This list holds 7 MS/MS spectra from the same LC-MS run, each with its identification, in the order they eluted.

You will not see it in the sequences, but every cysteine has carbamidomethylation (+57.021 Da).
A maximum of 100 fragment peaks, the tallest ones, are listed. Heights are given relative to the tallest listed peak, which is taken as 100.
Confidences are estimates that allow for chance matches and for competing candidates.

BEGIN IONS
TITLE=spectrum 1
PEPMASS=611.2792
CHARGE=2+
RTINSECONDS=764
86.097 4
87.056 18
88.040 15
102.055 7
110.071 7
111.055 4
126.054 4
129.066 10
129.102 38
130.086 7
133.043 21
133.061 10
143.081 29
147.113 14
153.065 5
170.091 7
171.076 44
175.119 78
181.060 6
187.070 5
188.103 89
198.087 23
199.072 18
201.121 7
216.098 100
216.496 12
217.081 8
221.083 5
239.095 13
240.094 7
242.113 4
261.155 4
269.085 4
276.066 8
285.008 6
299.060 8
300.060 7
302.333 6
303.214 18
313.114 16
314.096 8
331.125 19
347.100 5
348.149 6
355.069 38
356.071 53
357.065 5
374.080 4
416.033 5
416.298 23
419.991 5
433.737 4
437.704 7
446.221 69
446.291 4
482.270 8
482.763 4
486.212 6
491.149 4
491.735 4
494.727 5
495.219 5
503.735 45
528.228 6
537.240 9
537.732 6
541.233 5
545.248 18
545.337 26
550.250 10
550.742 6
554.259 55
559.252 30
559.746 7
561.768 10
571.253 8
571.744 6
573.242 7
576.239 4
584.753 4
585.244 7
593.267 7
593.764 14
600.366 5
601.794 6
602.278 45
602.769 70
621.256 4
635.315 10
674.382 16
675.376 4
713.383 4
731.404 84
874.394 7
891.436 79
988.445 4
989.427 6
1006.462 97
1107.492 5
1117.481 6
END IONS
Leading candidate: NTDCGEELKR (confident)
Fragment annotation: y1 = 175.119, y2 = 303.214, y3 = 416.298, y4 = 545.337, y5 = 674.382, y6 = 731.404, y7 = 891.436, y7 2+ = 446.221, y8 = 1006.462, y8 2+ = 503.735, y9 2+ = 554.259, b2 = 216.098, b3 = 331.125, y7-NH3 2+ = 437.704, y8-H2O = 988.445, y8-NH3 = 989.427, y8-H2O 2+ = 494.727, y8-NH3 2+ = 495.219, y9-H2O 2+ = 545.248, b2-H2O = 198.087, b2-NH3 = 199.072, b3-H2O = 313.114, b3-NH3 = 314.096, a1 = 87.056, a2 = 188.103, p-H2O 2+ = 602.278, p-NH3 2+ = 602.769, internal GE = 187.070, internal TD = 217.081, internal DC = 276.066, internal CGE = 347.100, immonium L/I = 86.097, immonium D = 88.040, immonium E = 102.055, immonium C(cam) = 133.043

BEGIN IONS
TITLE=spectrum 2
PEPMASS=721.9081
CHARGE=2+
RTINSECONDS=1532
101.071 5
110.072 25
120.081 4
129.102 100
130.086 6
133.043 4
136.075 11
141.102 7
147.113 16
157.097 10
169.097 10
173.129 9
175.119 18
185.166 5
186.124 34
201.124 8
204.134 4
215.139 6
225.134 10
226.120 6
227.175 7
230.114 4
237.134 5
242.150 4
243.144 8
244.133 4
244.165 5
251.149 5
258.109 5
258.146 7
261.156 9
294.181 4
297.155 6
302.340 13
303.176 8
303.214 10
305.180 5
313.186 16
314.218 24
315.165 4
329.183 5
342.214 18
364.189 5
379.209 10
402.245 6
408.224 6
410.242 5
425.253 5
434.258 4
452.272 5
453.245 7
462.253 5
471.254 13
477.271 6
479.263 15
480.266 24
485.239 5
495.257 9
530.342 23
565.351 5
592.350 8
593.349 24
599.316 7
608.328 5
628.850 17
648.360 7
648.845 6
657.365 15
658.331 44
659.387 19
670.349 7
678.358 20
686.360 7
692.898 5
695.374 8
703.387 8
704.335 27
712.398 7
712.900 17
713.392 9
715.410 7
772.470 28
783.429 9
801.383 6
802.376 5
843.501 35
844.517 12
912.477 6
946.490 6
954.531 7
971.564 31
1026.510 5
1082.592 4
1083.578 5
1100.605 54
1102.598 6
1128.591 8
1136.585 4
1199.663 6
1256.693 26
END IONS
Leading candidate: GKGVEQALENIRK with an M+1 precursor (confident)
Fragment annotation: y1 = 147.113, y2 = 303.214, y4 = 530.342, y5 = 659.387, y6 = 772.470, y7 = 843.501, y8 = 971.564, y9 = 1100.605, y10 = 1199.663, y11 = 1256.693, y11 2+ = 628.850, y12 2+ = 692.898, b2 = 186.124, b3 = 243.144, b4 = 342.214, b5 = 471.254, b6 = 599.316, b7 = 670.349, b8 = 783.429, b9 = 912.477, b10 = 1026.510, b12 2+ = 648.360, y1-H2O = 129.102, y1-NH3 = 130.086, y8-NH3 = 954.531, y8-H2O 2+ = 477.271, y9-H2O = 1082.592, y9-NH3 = 1083.578, b2-NH3 = 169.097, b3-H2O = 225.134, b3-NH3 = 226.120, b5-H2O = 453.245, a4 = 314.218, p-H2O 2+ = 712.398, p-NH3 2+ = 712.900, internal GV = 157.097, internal EQ-CO = 230.114, internal EQ = 258.109, internal QAL = 313.186, immonium Q = 101.071

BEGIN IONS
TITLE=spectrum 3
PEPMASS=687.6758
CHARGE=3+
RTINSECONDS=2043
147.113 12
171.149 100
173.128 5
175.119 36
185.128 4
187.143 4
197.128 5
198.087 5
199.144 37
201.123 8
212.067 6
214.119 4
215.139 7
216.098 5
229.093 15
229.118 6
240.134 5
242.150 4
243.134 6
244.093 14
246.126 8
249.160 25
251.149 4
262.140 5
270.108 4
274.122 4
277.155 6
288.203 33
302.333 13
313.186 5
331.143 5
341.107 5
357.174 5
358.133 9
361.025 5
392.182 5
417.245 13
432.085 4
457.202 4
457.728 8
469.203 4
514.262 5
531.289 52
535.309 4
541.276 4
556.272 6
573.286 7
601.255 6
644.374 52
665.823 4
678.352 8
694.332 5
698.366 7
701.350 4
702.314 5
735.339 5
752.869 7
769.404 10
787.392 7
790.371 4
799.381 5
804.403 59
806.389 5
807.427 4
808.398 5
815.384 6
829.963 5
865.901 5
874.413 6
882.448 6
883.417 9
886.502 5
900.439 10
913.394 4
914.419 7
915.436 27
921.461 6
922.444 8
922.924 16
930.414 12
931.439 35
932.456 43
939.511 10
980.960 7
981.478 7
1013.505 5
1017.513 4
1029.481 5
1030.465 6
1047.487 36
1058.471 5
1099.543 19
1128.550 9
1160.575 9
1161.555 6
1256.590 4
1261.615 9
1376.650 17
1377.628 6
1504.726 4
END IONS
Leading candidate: VVNNEKDTLDQCLNEIR with an M+1 precursor (confident)
Fragment annotation: y1 = 175.119, y2 = 288.203, y3 = 417.245, y4 = 531.289, y5 = 644.374, y6 = 804.403, y7 = 932.456, y8 = 1047.487, y9 = 1160.575, y10 = 1261.615, y11 = 1376.650, y12 = 1504.726, y12 2+ = 752.869, y14 2+ = 874.413, y15 2+ = 931.439, y16 2+ = 980.960, b2 = 199.144, b3 = 313.186, b5 = 556.272, b7 = 799.381, b8 = 900.439, b10 = 1128.550, y4-NH3 = 514.262, y7-NH3 = 915.436, y7-H2O 2+ = 457.728, y8-H2O = 1029.481, y8-NH3 = 1030.465, y13-H2O 2+ = 808.398, y14-NH3 2+ = 865.901, y15-H2O 2+ = 922.444, y15-NH3 2+ = 922.924, b8-NH3 = 883.417, a2 = 171.149, internal TL-CO = 187.143, internal TL-H2O = 197.128, internal LD-CO = 201.123, internal VN = 214.119, internal TL = 215.139, internal NE-CO = 216.098, internal NN = 229.093, internal LD = 229.118, internal EI = 243.134, internal NE = 244.093, internal CL-CO = 246.126, internal CL = 274.122, internal LDQ = 357.174, internal NNE = 358.133, internal VNNE = 457.202

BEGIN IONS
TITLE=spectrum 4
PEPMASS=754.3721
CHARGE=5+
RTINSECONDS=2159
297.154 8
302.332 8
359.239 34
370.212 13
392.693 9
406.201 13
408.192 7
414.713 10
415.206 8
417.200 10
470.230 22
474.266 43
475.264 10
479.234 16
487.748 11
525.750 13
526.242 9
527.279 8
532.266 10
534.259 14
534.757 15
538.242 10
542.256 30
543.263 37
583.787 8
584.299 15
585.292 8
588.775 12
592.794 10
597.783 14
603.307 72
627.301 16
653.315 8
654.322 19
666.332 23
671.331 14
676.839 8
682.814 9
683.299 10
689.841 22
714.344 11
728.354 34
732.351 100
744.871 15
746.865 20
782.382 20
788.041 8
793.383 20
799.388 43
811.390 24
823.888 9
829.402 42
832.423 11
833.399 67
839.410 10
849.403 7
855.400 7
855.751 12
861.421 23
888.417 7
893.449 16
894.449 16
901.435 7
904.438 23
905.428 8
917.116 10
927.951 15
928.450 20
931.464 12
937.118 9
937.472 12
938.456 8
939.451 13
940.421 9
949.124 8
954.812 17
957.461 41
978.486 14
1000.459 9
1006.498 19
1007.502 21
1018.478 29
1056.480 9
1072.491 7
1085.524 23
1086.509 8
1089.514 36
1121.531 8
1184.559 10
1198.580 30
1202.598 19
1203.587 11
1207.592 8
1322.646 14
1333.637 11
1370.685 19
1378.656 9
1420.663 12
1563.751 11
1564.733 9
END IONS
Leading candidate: KPGAETSGTQQVSVPGSKGDPLSHSMIANATEEDIAR with an M+2 precursor (confident)
Fragment annotation: y3 = 359.239, y4 = 474.266, y5 = 603.307, y6 = 732.351, y7 = 833.399, y7 2+ = 417.200, y8 = 904.438, y9 = 1018.478, y10 = 1089.514, y11 = 1202.598, y12 = 1333.637, y13 = 1420.663, y17 2+ = 927.951, y21 2+ = 1121.531, y23 2+ = 1198.580, y23 3+ = 799.388, y25 3+ = 861.421, y26 3+ = 894.449, y27 3+ = 937.118, b6 = 584.299, b7 = 671.331, b8 = 728.354, b9 = 829.402, b9 2+ = 415.206, b10 = 957.461, b10 2+ = 479.234, b11 = 1085.524, b11 2+ = 543.263, b12 2+ = 592.794, b14 = 1370.685, b29 3+ = 954.812, b30 3+ = 978.486, y5-H2O = 585.292, y6-H2O = 714.344, y7-H2O 2+ = 408.192, y9-H2O = 1000.459, y10-NH3 = 1072.491, b9-H2O = 811.390, b9-H2O 2+ = 406.201, b10-H2O = 939.451, b10-H2O 2+ = 470.230, b11-H2O 2+ = 534.259, b11-NH3 2+ = 534.757, b12-H2O 2+ = 583.787, b13-H2O 2+ = 627.301, b14-H2O 2+ = 676.839, internal PGSKGD = 542.256, y17 2+ iso1 = 928.450

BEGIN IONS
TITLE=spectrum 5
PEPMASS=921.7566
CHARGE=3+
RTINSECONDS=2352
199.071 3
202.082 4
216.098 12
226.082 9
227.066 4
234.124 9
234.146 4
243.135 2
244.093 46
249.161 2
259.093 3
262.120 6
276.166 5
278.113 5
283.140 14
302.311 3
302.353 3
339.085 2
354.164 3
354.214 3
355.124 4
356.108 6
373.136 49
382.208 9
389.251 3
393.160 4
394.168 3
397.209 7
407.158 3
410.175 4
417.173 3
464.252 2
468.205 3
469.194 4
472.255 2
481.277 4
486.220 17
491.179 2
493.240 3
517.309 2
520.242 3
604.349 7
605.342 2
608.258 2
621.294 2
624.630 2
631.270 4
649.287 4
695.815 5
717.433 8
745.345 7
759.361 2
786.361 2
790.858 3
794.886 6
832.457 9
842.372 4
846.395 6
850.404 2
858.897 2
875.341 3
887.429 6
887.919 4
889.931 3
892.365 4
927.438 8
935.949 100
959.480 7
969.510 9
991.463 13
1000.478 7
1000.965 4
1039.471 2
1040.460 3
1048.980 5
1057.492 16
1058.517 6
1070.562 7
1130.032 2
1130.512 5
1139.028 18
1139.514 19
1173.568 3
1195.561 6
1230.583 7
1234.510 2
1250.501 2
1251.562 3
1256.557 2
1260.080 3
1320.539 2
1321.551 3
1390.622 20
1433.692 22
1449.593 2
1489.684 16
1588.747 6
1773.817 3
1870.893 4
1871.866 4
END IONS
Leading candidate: NEELYNEPGQVVCCTHDLSQITR with an M+1 precursor (confident)
Fragment annotation: y2 = 276.166, y3 = 389.251, y4 = 517.309, y5 = 604.349, y6 = 717.433, y7 = 832.457, y8 = 969.510, y9 = 1070.562, y10 = 1230.583, y11 = 1390.622, y11 2+ = 695.815, y12 = 1489.684, y12 2+ = 745.345, y13 = 1588.747, y13 2+ = 794.886, y14 2+ = 858.897, y15 = 1773.817, y15 2+ = 887.429, y16 = 1870.893, y16 2+ = 935.949, y17 2+ = 1000.478, y18 2+ = 1057.492, y19 2+ = 1139.028, y20 2+ = 1195.561, y21 2+ = 1260.080, b2 = 244.093, b3 = 373.136, b4 = 486.220, b5 = 649.287, b7 = 892.365, y13-NH3 2+ = 786.361, y14-NH3 2+ = 850.404, y16-NH3 2+ = 927.438, y17-H2O 2+ = 991.463, y18-NH3 2+ = 1048.980, y19-H2O 2+ = 1130.032, y19-NH3 2+ = 1130.512, y21-NH3 2+ = 1251.562, b2-H2O = 226.082, b2-NH3 = 227.066, b3-H2O = 355.124, b3-NH3 = 356.108, b4-H2O = 468.205, b4-NH3 = 469.194, b5-H2O = 631.270, b7-NH3 = 875.341, b11-NH3 = 1256.557, a2 = 216.098, internal EL = 243.135, internal EE = 259.093, internal YN = 278.113, internal PGQ = 283.140, internal PGQV = 382.208, internal YNE = 407.158, internal PGQVV = 481.277, internal ELYN = 520.242

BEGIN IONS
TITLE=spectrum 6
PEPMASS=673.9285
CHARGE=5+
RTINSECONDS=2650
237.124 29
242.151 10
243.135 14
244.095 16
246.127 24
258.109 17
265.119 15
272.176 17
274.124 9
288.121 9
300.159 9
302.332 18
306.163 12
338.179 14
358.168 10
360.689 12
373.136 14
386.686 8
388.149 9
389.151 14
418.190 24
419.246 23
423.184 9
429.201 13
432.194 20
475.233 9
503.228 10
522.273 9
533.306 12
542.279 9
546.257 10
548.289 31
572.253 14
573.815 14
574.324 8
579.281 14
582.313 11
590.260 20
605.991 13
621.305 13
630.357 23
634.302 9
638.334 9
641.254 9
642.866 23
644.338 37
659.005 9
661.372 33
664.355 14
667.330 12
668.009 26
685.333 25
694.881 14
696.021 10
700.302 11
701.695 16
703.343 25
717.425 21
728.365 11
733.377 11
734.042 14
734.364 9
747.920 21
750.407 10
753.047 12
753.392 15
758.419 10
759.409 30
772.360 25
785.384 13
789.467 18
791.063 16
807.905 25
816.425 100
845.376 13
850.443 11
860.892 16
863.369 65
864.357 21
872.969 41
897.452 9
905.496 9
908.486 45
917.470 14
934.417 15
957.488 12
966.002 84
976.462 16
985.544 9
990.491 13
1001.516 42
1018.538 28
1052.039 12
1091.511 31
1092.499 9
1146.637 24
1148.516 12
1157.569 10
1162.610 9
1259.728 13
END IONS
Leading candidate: YTTHSICIDGNTADAINEEIKNDKLEIMR with an M+1 precursor (probable)
Fragment annotation: y2 = 306.163, y3 = 419.246, y4 = 548.289, y5 = 661.372, y6 = 789.467, y8 = 1018.538, y9 = 1146.637, y9 2+ = 573.815, y10 = 1259.728, y10 2+ = 630.357, y11 2+ = 694.881, y12 2+ = 759.409, y13 2+ = 816.425, y14 2+ = 872.969, y14 3+ = 582.313, y15 2+ = 908.486, y15 3+ = 605.991, y16 2+ = 966.002, y16 3+ = 644.338, y17 2+ = 1001.516, y17 3+ = 668.009, y18 2+ = 1052.039, y18 3+ = 701.695, b2 = 265.119, b4 = 503.228, b5 = 590.260, b6 = 703.343, b7 = 863.369, b7 2+ = 432.194, b8 = 976.462, b10 = 1148.516, y12-H2O 2+ = 750.407, y13-NH3 2+ = 807.905, y16-NH3 2+ = 957.488, b5-H2O = 572.253, b6-H2O = 685.333, b7-H2O = 845.376, b7-H2O 2+ = 423.184, a2 = 237.124, a4 = 475.233, internal EI = 243.135, internal NE = 244.095, internal IC-CO = 246.127, internal ADA = 258.109, internal IC = 274.124, internal TAD = 288.121, internal DAI = 300.159, internal NEE = 373.136, internal DGNT = 388.149, internal CID = 389.151

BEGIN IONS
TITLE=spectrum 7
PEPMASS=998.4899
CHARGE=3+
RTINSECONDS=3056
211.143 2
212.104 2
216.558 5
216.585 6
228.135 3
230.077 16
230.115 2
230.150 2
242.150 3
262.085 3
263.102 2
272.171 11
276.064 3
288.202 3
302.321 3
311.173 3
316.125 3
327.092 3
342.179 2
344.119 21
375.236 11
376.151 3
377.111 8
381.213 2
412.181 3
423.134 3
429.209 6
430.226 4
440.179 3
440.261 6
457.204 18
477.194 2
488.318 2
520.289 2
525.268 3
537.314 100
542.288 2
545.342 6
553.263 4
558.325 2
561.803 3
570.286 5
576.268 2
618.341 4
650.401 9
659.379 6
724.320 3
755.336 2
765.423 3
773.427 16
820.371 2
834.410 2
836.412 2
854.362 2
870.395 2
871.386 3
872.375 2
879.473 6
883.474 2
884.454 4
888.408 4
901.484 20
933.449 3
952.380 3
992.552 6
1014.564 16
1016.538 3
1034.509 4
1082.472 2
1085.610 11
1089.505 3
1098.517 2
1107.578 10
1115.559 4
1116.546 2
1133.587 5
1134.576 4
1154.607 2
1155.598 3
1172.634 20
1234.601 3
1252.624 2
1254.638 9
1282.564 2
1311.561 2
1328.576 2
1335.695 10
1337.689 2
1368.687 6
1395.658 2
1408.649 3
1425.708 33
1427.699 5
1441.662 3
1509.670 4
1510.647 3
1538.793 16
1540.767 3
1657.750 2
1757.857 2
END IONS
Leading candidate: VTQTKPYDTVTCDFYSALQNNGLSLR with an M+2 precursor (confident)
Fragment annotation: y2 = 288.202, y3 = 375.236, y4 = 488.318, y5 = 545.342, y6 = 659.379, y7 = 773.427, y8 = 901.484, y9 = 1014.564, y10 = 1085.610, y11 = 1172.634, y12 = 1335.695, y15 = 1757.857, b4 = 430.226, b5 = 558.325, b8 = 933.449, b9 = 1034.509, b10 = 1133.587, b13 = 1509.670, b13 2+ = 755.336, y8-H2O = 883.474, y8-NH3 = 884.454, y11-H2O = 1154.607, y11-NH3 = 1155.598, b3-H2O = 311.173, b10-H2O = 1115.559, b10-NH3 = 1116.546, b14-NH3 2+ = 820.371, internal PYD = 376.151, internal TCD = 377.111, internal CDF = 423.134, internal PYDT = 477.194, internal PYDTV = 576.268

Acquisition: The biological source of the sample is Giardia duodenalis assemblage B. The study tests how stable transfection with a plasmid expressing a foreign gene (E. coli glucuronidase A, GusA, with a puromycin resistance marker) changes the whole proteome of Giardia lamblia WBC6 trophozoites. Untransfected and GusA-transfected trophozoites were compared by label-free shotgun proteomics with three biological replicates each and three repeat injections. Recorded for this sample: strain: WBC6; material: trophozoites; genotype: wild type (untransfected); medium: modified TYI-S-33. The protease here was trypsin. Instrument and fragmentation method: Q Exactive HF, HCD.